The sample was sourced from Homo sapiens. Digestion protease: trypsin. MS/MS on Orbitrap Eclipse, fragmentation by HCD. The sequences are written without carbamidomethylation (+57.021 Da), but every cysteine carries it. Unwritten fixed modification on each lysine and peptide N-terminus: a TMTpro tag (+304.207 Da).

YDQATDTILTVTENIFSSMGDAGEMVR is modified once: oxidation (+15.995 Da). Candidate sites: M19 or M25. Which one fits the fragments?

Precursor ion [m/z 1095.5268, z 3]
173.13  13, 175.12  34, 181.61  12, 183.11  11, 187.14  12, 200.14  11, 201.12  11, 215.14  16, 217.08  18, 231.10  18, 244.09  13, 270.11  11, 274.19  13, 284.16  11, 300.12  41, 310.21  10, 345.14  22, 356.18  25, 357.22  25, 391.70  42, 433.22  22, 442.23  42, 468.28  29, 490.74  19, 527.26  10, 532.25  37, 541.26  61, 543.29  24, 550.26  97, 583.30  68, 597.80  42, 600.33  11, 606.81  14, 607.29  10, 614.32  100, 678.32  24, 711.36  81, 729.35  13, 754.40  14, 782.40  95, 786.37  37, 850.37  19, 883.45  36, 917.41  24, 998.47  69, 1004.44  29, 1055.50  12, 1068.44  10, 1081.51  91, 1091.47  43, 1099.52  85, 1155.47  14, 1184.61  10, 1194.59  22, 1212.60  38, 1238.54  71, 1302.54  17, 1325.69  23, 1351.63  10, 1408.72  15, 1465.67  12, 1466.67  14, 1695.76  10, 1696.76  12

Checked against y4 at 550.26, y6 at 678.32 and y8 at 850.37: M25 fits, no fit for M19. Assigned site M25: YDQATDTILTVTENIFSSMGDAGEM(ox)VR.

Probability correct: 99%
Matched peaks:
173.13,int. TV-CO
175.12,y1
183.11,int. TV-H2O
187.14,int. TI-CO
201.12,int. TV
215.14,int. TI
217.08,int. TD
231.10,int. TE
244.09,int. DQ
274.19,y2
345.14,int. TEN
357.22,y3-CH4SO
468.28,b1
532.25,y4-H2O
543.29,y5-CH4SO
550.26,y4
583.30,b2
607.29,y5
614.32,y6-CH4SO
678.32,y6
711.36,b3
729.35,y7-CH4SO
754.40,a4
782.40,b4
786.37,y8-CH4SO
850.37,y8
883.45,b5
917.41,y9-CH4SO
998.47,b6
1004.44,y10-CH4SO
1068.44,y10
1081.51,b7-H2O
1091.47,y11-CH4SO
1099.52,b7
1155.47,y11
1184.61,a8
1194.59,b8-H2O
1212.60,b8
1238.54,y12-CH4SO
1302.54,y12
1325.69,b9
1351.63,y25^2
1408.72,b10-H2O
1465.67,y14-CH4SO
1466.67,y14-CH4SO 13C
1695.76,y16-CH4SO
1696.76,y16-CH4SO 13C